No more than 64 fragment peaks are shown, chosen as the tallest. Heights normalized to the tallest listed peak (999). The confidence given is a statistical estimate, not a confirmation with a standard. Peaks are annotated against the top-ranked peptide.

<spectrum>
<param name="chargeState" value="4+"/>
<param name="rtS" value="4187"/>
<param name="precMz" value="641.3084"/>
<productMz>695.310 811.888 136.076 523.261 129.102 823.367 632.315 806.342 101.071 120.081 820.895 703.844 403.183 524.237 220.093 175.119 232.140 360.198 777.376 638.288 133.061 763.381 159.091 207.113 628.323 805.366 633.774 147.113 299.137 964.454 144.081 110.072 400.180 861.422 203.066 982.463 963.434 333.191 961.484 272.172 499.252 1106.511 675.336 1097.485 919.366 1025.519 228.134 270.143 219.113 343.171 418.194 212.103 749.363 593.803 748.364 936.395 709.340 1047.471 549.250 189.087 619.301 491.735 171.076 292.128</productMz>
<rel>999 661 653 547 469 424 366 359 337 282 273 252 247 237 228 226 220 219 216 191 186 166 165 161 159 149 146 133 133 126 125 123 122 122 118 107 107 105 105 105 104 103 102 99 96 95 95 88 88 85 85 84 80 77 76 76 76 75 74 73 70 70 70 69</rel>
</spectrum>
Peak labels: y6+ 695.310, b15-H2O++ 811.888, Imm-Y 136.076, y4+ 523.261, y7+ 823.367, y7-NH3+ 806.342, Imm-Q 101.071, Imm-F 120.081, b15++ 820.895, b13++ 703.844, y7-H2O++ 403.183, y1+ 175.119, y2+ 232.140, y3+ 360.198, b14++ 777.376, y5+ 638.288, y7-H2O+ 805.366, b3-H2O+ 299.137, Imm-H 110.072, b4-H2O+ 400.180, b16-H2O++ 861.422, b9+ 961.484, b5-H2O+ 499.252, b12++ 675.336, internal VQ 228.134, y3-NH3+ 343.171, b4+ 418.194, y20+++ 749.363, b11++ 593.803, b2+ 189.087, b2-H2O+ 171.076, internal QY 292.128
Hits:
  STQTVAVHHPQYGFSVQGDYQGR (0.99)
Modifications: none; Calculated mass: 2561.2047 Da; Explained intensity: 64%; Bonds covered: 16 of 22; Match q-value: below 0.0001; From protein: Nectin-3 (Nectin3, Q9JLB9); Location: 98-120; Species: Mus musculus

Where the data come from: Derived from Mus musculus. Conditions of this sample: genotype: wild type; material: intestine; extract: integral membrane fraction (carbonate-extracted); time: adult. Proteolytic enzyme: trypsin.